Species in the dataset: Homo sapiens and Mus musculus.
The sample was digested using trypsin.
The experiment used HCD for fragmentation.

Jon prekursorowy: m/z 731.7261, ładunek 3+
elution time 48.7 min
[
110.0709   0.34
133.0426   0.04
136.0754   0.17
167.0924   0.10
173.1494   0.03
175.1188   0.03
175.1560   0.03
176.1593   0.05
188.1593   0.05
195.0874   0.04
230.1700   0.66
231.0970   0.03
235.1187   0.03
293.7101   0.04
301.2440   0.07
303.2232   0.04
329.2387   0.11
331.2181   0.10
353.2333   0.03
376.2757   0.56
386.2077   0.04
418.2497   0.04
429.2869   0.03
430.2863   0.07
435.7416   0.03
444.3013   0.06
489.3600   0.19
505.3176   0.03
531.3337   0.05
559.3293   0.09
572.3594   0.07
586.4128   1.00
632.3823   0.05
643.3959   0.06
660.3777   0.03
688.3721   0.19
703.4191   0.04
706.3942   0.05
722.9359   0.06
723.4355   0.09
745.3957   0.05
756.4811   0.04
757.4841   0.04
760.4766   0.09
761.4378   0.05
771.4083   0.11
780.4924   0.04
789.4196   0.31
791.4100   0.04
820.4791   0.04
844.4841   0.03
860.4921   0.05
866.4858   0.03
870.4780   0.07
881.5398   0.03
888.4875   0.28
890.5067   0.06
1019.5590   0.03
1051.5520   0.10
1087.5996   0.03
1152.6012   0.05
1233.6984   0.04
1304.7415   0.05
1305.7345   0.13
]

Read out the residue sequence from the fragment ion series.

The precursor sits at m/z 731.7261 with charge 3+, so the neutral mass is 2192.156 Da.

From the C-terminus, the y series, with water plus one proton (19.018) as its origin:
y1 376.2757: +357.2579 = K(+229.16)
y2 489.3600: +113.0843 = L/I
y3 586.4128: +97.0528 = P
y5 780.4924: +194.0796 = possibly G + H
y6 881.5398: +101.0474 = T
MH+ exceeds the last y ion by 1311.62, corresponding to a gap (residues unknown)

The b series goes from the N-terminus, and its starting value is a proton (1.007):
b1 329.2387: +328.2314 = V with the terminal +229.16
b2 430.2863: +101.0476 = T
b3 559.3293: +129.0430 = E
b4 688.3721: +129.0428 = E
b5 789.4196: +101.0475 = T
b6 888.4875: +99.0679 = V
b7 1051.5520: +163.0645 = Y
b8 1152.6012: +101.0492 = T

From b 1152.6012, y 881.5398 and the neutral mass: 160.03 = C(+57.02)

What the steps support is (+229.16)-VTEETVYTC(+57.02)T(194.0796 Da)PLK(+229.16); they leave the rest open. Each L may be isoleucine.

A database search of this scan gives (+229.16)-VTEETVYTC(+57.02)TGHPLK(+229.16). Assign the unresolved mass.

GH weighs 194.080, for the gap of 194.0796.
The whole peptide comes to 2192.155 Da, against 2192.156 measured.

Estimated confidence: very strong
Explained peaks: y1 = 376.2757; y2 = 489.3600; y3 = 586.4128; y3^2 = 293.7101; y5 = 780.4924; y6 = 881.5398; b1 = 329.2387; b2 = 430.2863; b3 = 559.3293; b4 = 688.3721; b5 = 789.4196; b6 = 888.4875; b7 = 1051.5520; b8 = 1152.6012; b5-H2O = 771.4083; b6-H2O = 870.4780; a1 = 301.2440; a3 = 531.3337; a4 = 660.3777; a6 = 860.4921; internal-GH-CO = 167.0924; internal-GH = 195.0874; internal-TE = 231.0970; internal-HP = 235.1187; immonium H = 110.0709; immonium C(cam) = 133.0426; immonium Y = 136.0754; intact tag = 230.1700